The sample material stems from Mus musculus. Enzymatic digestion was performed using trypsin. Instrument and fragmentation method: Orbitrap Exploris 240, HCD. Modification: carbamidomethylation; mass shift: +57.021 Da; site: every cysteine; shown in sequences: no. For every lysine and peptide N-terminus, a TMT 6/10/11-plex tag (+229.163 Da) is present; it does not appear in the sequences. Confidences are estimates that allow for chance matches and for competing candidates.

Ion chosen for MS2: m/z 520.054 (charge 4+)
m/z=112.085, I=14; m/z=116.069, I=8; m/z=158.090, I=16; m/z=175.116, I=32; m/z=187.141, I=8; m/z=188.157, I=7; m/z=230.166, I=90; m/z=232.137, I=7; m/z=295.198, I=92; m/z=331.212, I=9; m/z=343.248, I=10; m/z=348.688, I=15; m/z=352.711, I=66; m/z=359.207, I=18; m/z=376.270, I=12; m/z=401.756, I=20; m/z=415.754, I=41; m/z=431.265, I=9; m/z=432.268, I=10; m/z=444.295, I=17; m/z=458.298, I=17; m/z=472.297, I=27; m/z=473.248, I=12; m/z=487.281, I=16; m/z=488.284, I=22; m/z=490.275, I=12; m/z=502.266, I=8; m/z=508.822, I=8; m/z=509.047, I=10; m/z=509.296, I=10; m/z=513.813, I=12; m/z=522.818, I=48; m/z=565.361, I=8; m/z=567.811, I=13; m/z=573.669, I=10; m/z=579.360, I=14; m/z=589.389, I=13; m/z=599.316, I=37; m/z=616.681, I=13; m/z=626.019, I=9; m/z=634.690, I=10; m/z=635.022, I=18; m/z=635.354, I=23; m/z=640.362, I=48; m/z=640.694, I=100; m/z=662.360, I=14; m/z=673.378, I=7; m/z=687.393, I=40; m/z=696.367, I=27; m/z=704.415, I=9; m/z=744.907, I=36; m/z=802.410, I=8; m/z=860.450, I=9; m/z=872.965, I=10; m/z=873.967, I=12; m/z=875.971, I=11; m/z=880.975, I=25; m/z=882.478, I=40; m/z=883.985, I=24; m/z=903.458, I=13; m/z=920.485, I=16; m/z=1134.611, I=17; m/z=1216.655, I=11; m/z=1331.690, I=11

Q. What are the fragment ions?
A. 175.116: y_1 +R, 232.137: y_2 +G, 589.389: y_3 +K, 295.198: y_3^2, 704.415: y_4 +D, 352.711: y_4^2, 920.485: y_6 +TN(+0.98), 1134.611: y_8 +TI, 567.811: y_8^2, 573.669: y_11^3 +NKI, 359.207: b_1 +E, 473.248: b_2 +N, 415.754: b_3^2 +K, 472.297: b_4^2 +I, 522.818: b_5^2 +T, 579.360: b_6^2 +I, 687.393: b_8^2 +TN(+0.98), 744.907: b_9^2 +D, 158.090: y_1-NH3, 802.410: y_5-NH3, 903.458: y_6-NH3, 513.813: b_5-H2O^2, 331.212: a_1, 112.085: imm R-NH3, 230.166: whole tag

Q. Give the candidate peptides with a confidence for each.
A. ENKITITN(+0.98)DKGR, probability 0.98

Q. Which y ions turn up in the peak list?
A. y1, y2, y3, y4, y6, y8 and y11.

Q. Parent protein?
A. Heat shock cognate 71 kDa protein (Hspa8, P63017), residues 498 to 509; the same sequence is also encoded elsewhere (other genes: 2).

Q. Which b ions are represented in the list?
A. b1, b2, b3, b4, b5, b6, b8 and b9.